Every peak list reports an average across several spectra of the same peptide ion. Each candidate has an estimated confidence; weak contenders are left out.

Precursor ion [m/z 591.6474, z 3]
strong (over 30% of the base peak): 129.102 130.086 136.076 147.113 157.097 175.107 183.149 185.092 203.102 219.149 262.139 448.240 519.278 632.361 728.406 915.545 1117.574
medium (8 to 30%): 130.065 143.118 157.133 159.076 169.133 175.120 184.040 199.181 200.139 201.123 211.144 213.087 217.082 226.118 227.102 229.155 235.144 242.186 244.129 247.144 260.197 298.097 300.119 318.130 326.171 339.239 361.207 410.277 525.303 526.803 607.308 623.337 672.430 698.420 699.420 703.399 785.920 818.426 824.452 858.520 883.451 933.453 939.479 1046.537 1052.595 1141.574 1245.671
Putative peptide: TTDPLKALDDAIASVDK
Confidence in the match: 0.99
Mods: none
Calculated mass: 1771.9204 Da
Bond coverage: 14 of 16
Protein's organism: Escherichia coli
Assigned peaks:
y1: 147.11
y2: 262.14
y3: 361.21
y4: 448.24
y5: 519.28
y6: 632.36
y7: 703.40
y8: 818.43
y9: 933.45
y10: 1046.54
y11: 1117.57
y12: 1245.67
y12++: 623.34
y14++: 728.41
y15++: 785.92
b2: 203.10
b3: 318.13
b11: 1141.57
y1-H2O: 129.10
y1-NH3: 130.09
y2-H2O: 244.13
b2-H2O: 185.09
b3-H2O: 300.12
a2: 175.11
int AS: 159.08
int PL-CO: 183.15
int KA: 200.14
int PL: 211.14
int DP: 213.09
int TD: 217.08
int LK: 242.19
int DPL: 326.17
int PLK: 339.24
int PLKA: 410.28

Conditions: The sample was taken from Escherichia coli. MS2 fragmentation method: HCD.